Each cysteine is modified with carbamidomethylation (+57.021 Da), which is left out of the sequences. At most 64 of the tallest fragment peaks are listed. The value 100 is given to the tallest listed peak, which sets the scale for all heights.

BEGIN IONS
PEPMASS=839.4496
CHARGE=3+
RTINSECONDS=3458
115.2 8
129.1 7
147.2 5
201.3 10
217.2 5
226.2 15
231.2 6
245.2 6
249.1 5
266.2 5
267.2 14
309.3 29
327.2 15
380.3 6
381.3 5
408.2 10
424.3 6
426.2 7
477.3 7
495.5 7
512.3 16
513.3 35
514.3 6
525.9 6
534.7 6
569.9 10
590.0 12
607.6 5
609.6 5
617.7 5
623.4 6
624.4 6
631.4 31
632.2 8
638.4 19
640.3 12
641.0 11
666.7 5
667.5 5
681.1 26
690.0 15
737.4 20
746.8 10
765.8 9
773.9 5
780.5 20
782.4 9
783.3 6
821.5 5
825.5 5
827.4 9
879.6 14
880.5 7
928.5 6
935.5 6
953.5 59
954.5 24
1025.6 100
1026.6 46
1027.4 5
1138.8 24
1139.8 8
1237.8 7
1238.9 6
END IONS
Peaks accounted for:
- y1-H2O, 129.1
- y1, 147.2
- b2-NH3, 249.1
- b2, 266.2
- b9++, 477.3
- y4, 512.3
- y9++, 513.3
- b10++, 525.9
- y10++, 569.9
- b11++, 590.0
- b18+++ or b12-H2O++, 631.4
- b6, 638.4
- b12++, 640.3
- b13-H2O++, 681.1
- b13++, 690.0
- b7, 737.4
- b14++, 746.8
- y14++, 782.4
- b8-NH3, 821.5
- y7, 827.4
- y8, 928.5
- b9-H2O, 935.5
- b9, 953.5
- b9 isotope, 954.5
- y9, 1025.6
- y9 isotope, 1026.6
- y10, 1138.8
- y10 isotope, 1139.8
- y11, 1237.8
- y11 isotope, 1238.9
Sequence: KHESGVVTDPQTVLPTTTLHEVK
P(correct): 99%
Modifications: none | Calculated monoisotopic mass: 2515.3282 Da | Share of listed intensity explained: 66%

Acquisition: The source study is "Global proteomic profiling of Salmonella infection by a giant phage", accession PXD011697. Sample conditions: organism: Salmonella enterica serovar Typhimurium; material: cells; medium: M9CA medium with glucose. The protein sample was treated with trypsin for digestion. Recorded on Orbitrap Fusion Lumos. Fragment masses are of low resolution, good to about 0.5 m/z.